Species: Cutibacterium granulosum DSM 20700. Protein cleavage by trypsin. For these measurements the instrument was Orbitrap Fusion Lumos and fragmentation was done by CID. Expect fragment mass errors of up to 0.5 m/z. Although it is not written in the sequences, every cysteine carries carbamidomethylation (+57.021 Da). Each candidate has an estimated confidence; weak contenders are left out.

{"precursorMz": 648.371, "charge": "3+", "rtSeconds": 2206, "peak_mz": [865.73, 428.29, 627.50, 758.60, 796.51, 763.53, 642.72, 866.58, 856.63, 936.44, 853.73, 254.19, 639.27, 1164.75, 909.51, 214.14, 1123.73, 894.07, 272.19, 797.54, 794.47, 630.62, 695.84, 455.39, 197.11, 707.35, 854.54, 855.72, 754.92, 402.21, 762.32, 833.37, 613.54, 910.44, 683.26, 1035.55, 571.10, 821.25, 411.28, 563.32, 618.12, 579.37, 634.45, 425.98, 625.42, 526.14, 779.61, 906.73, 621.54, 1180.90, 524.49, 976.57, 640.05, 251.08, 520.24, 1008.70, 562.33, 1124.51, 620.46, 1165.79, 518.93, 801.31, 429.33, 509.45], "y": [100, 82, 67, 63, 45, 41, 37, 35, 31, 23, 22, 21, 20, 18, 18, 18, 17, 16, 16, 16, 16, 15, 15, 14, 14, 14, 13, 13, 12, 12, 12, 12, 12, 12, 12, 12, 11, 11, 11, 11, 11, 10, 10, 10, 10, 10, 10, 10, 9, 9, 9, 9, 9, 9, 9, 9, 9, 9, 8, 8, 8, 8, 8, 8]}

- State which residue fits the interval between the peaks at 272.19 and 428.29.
  The two peaks differ by 156.10; this matches arginine (R), residue mass 156.10.

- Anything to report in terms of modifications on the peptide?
  No modification to report.

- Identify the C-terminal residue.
  R = arginine.

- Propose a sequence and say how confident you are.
  GRPLEIAGISVAHVDRPR
Chance of being right: 99%

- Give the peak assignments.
  197.11 b2-NH3; 214.14 b2; 254.19 y2-H2O; 272.19 y2; 411.28 y3-NH3; 425.98 y7(2+); 428.29 y3; 429.33 y3+i; 518.93 y9(2+); 639.27 y12(2+); 642.72 p-H2O(3+); 695.84 y13(2+); 758.60 b15(2+); 794.47 b8; 856.63 y16-H2O(2+); 865.73 y16(2+); 976.57 b10-H2O; 1164.75 b12; 1165.79 b12+i

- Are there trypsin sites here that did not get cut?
  None present.

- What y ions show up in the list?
  y2, y3, y7, y9, y12, y13 and y16.

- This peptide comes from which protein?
  Homoserine dehydrogenase (H641_02033, U1GME5), residues 55 to 72 (shared; other genes: 2).